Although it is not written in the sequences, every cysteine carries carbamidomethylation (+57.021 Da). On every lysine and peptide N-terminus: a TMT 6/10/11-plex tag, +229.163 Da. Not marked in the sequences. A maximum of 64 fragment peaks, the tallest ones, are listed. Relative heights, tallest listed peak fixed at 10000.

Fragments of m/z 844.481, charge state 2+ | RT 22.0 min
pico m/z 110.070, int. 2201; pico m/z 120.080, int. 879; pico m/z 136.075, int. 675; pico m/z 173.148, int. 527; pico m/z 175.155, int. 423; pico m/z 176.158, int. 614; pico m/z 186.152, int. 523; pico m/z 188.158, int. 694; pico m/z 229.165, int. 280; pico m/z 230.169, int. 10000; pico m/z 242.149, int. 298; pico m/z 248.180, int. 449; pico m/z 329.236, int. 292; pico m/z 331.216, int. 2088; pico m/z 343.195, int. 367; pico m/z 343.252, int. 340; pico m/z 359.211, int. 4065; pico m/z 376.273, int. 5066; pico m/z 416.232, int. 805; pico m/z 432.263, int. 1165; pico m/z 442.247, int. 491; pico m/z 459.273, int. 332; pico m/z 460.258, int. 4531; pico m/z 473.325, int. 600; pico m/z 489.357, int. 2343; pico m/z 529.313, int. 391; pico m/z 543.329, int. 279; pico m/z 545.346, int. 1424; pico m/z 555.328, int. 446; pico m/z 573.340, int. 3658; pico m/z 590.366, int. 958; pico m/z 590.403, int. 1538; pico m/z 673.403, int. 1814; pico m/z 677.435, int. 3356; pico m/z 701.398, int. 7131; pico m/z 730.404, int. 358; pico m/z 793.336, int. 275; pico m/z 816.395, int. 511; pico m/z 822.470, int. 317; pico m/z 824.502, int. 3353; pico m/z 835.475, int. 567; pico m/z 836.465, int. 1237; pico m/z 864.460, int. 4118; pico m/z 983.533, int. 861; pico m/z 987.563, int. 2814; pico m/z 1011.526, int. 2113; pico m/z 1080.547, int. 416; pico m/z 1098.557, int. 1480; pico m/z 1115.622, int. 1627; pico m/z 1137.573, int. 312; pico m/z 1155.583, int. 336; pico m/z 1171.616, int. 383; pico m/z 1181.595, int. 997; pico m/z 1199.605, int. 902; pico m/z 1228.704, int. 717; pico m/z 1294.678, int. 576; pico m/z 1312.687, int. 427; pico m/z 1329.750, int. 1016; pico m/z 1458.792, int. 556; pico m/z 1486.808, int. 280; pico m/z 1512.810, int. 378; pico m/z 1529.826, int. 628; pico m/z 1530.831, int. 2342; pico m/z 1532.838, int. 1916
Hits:
1) ETLQYFSTLK | 99%
PTMs: only the fixed ones | Chemical formula: C73[13C]8H128N14[15N]2O22 | Explained intensity: 81% | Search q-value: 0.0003
Annotated peaks: {"y1": 376.27, "y2": 489.36, "y3": 590.40, "y4": 677.44, "y5": 824.50, "y6": 987.56, "y7": 1115.62, "y8": 1228.70, "y9": 1329.75, "b1": 359.21, "b2": 460.26, "b3": 573.34, "b4": 701.40, "b5": 864.46, "b6": 1011.53, "b7": 1098.56, "b8": 1199.61, "b9": 1312.69, "b2-18": 442.25, "b3-18": 555.33, "b7-18": 1080.55, "b8-18": 1181.60, "b9-18": 1294.68, "a1": 331.22, "a2": 432.26, "a3": 545.35, "a4": 673.40, "a5": 836.47, "a6": 983.53, "a8": 1171.62, "precursor-18^2+": 835.48, "internal LQ": 242.15, "internal TLQ": 343.20, "imm(F)": 120.08, "imm(Y)": 136.08, "intact tag": 230.17}

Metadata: The digestion used trypsin. Fragmentation mode: HCD.